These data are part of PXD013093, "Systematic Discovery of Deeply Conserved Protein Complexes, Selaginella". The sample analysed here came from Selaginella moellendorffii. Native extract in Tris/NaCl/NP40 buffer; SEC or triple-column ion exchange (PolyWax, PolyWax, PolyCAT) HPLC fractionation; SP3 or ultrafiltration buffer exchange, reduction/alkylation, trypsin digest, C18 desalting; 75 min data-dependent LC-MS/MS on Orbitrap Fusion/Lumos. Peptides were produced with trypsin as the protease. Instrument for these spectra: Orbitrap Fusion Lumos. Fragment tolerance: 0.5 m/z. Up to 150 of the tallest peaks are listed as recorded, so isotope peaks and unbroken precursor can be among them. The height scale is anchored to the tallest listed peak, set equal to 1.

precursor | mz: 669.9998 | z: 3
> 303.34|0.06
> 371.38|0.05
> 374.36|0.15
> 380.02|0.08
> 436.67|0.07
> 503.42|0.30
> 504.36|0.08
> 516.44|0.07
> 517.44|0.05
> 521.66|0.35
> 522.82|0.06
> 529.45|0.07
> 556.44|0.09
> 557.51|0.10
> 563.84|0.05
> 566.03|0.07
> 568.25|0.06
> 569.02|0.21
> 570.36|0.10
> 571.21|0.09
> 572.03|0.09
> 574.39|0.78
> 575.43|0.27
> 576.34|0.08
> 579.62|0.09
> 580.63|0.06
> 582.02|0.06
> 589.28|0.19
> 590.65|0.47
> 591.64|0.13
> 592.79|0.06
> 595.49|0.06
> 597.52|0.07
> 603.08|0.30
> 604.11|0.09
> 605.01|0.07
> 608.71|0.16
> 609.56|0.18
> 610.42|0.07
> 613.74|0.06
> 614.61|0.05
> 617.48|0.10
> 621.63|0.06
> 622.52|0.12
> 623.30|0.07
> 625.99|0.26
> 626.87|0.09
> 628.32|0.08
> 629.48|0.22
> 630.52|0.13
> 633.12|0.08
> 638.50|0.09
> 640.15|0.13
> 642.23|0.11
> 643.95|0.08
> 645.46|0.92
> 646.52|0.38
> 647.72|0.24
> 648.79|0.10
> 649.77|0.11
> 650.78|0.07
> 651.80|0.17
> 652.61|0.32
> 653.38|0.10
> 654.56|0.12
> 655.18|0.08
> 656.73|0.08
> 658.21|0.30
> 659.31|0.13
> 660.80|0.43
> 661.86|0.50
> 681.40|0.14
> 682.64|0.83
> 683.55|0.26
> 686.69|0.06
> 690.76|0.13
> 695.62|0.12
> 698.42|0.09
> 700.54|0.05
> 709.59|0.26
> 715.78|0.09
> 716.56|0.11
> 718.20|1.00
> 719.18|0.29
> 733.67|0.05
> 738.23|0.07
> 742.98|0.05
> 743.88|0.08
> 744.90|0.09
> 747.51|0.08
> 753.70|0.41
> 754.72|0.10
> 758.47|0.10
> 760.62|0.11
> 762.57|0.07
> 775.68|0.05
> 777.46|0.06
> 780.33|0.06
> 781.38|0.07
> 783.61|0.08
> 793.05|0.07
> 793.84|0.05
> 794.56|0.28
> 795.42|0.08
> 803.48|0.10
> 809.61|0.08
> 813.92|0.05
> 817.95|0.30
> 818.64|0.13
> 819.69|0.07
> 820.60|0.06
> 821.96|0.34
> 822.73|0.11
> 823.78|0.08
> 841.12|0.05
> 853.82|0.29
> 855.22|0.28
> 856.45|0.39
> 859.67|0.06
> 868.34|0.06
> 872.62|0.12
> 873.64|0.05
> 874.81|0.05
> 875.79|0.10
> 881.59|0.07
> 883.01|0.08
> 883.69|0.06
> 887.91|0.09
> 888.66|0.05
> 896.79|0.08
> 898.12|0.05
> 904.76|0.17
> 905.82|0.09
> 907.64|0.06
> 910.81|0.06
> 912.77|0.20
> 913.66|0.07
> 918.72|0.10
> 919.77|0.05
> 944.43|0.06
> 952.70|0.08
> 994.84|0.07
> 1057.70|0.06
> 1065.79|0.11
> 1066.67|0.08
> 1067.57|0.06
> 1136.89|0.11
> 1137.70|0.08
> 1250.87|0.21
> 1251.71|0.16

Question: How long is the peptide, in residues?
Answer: It contains 19 residues.

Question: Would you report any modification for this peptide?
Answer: Yes, as follows: oxidation on M5.

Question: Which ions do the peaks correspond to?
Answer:
m/z 303.34: y2
m/z 374.36: y3
m/z 503.42: y4
m/z 574.39: y5
m/z 645.46: y6
m/z 758.47: y7
m/z 872.62: y8
m/z 690.76: y13²⁺
m/z 912.77: y17²⁺
m/z 516.44: b5
m/z 629.48: b6
m/z 716.56: b7
m/z 803.48: b8
m/z 569.02: b11²⁺
m/z 625.99: b12²⁺
m/z 682.64: b13²⁺
m/z 718.20: b14²⁺
m/z 753.70: b15²⁺
m/z 817.95: b16²⁺
m/z 853.82: b17²⁺
m/z 698.42: b7-H2O
m/z 504.36: y4+i
m/z 575.43: y5+i
m/z 646.52: y6+i
m/z 873.64: y8+i

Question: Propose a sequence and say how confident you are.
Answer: IAPSM(+15.99)LSSDFANLAAEAQR
Est. probability: 0.99
Runners-up: none in contention

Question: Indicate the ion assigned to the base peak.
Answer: For m/z 718.20, the assignment is b14²⁺: the first 14 residues (IAPSMLSSDFANLA), charge 2+.

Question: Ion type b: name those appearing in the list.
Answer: b5, b6, b7, b8, b11, b12, b13, b14, b15, b16 and b17.

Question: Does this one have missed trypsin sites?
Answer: No missed sites.

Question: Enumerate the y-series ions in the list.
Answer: y2, y3, y4, y5, y6, y7, y8, y13 and y17.